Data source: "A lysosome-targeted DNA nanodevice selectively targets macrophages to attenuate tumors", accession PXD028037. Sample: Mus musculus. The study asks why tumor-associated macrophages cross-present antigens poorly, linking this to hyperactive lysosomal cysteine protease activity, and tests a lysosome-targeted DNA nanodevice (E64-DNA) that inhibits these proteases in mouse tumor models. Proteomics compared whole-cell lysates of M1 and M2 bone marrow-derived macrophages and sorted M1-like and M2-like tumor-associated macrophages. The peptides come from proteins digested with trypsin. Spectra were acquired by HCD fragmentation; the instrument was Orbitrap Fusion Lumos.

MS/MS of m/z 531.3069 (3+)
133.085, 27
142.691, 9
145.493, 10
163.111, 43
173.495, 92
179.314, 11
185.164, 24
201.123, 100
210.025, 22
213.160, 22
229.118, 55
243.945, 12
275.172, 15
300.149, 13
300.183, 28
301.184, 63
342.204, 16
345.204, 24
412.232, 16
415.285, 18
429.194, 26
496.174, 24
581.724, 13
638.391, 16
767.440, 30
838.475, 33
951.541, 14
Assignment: DLLVEALAEILHQK
Certainty: 0.99
Molecular formula: C72H122N18O22; Calculated monoisotopic mass: 1590.8981 Da; Precursor error: +0.5 ppm; Matched intensity: 36%; Cleavages seen: 7 of 13; Protein match: Protein DOP1B (Dop1b, Q3UHQ6); Residues: 334-347; Species: Mus musculus; Measured neutral mass: 1590.899 Da; Order not shown by the fragments: D1-L2, V4-L7, Q13-K14
Fragment annotation:
y2 +QK 275.172
y3 +H 412.232
y5 +IL 638.391
y6 +E 767.440
y7 +A 838.475
b2 +DL 229.118
b3 +L 342.204
a2 201.123